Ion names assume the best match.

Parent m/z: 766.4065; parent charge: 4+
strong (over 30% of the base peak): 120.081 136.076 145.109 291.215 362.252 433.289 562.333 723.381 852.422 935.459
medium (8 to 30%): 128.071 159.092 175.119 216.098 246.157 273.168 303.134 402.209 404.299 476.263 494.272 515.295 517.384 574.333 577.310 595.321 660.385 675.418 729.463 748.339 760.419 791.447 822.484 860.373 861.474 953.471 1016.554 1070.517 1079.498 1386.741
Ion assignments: 291.22 -> y1 +K(+144.10); 362.25 -> y2 +A; 433.29 -> y3 +A; 562.33 -> y4 +E; 675.42 -> y5 +L; 822.48 -> y6 +F; 791.45 -> y11++; 246.16 -> b1 +(+144.10)-T; 494.27 -> b3 +FT; 595.32 -> b4 +T; 723.38 -> b5 +Q; 852.42 -> b6 +E; 953.47 -> b7 +T; 476.26 -> b3-H2O; 577.31 -> b4-H2O; 935.46 -> b7-H2O; 216.10 -> int. TN; 574.33 -> int. ETAK(+144.10); 120.08 -> immonium F; 159.09 -> immonium W; 145.11 -> whole tag
Call: (+144.10)-TFTTQETITNAETAK(+144.10)EWFLEAAK(+144.10) (very strong)
Modified residues: an iTRAQ 4-plex tag on the N-terminus, an iTRAQ 4-plex tag on K15 and an iTRAQ 4-plex tag on K23 | Molecular formula: C130[13C]9H216N31[15N]3O43 | Theoretical neutral mass: 3061.5974 Da | Explained intensity: 63% | Bond coverage: 13 of 22 | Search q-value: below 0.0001 | Observed mass: 3061.597 Da | Residues whose order the peaks leave open: F2-T3, I8-E12, T13-W17

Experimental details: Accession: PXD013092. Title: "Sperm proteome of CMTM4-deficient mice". Sample from Mus musculus. Sample details: material: sperm; itraq mix: Cmtm4 knockout and wild type. The digest was prepared with trypsin. Mass spectrometer used: Q Exactive.